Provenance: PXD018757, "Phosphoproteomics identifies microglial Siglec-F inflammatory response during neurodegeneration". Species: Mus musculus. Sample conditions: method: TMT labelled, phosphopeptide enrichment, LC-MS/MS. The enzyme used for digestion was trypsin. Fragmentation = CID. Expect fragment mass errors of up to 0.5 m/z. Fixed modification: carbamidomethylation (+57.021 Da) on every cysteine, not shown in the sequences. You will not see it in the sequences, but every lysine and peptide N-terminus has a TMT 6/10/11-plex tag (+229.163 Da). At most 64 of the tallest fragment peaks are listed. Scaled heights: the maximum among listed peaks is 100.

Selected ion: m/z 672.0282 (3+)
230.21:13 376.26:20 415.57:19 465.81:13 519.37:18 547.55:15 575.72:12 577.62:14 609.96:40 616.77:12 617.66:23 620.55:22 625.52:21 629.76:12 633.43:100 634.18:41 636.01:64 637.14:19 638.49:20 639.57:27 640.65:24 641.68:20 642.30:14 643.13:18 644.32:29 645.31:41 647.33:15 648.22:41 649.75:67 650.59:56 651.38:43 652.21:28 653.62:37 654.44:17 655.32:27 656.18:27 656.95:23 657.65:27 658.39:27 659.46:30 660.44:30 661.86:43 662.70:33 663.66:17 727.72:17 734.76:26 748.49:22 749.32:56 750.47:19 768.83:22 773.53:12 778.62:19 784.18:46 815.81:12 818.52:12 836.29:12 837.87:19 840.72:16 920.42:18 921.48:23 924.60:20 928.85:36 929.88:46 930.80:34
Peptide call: IKETYGDTEAICR, 0.99
Mass error: +1.0 ppm | Intensity explained: 24% | Bonds covered: 10 of 12 | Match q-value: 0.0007 | Residues whose order the peaks leave open: K2-T4
Identified fragments: y(4)+ = 519.37, y(5)+ = 648.22, y(6)+ = 749.32, y(8)+ = 921.48, y(12)++ = 836.29, b(4)++ = 465.81, b(5)++ = 547.55, b(6)++ = 575.72, b(7)++ = 633.43, b(9)++ = 748.49, b(10)++ = 784.18, b(11)++ = 840.72, b(12)++ = 920.42, y(6)+ 13C = 750.47